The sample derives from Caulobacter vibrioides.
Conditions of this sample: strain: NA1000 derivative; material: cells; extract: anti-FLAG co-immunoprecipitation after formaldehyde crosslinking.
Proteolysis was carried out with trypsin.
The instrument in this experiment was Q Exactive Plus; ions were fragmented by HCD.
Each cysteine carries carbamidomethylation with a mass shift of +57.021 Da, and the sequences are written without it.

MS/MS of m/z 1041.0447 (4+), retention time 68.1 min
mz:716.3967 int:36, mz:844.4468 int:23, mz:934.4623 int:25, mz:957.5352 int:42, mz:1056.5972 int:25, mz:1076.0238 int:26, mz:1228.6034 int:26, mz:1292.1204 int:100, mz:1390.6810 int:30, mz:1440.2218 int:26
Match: KFYEVHAERPFYGELVGQMTAEPVVVQVLQGDNAVLK
How sure: 0.60
Runners-up: something else, 0.40
Fragment annotation: 716.3967 is y7; 844.4468 is y8; 957.5352 is y9; 1056.5972 is y10; 1076.0238 is b18++; 1292.1204 is b22++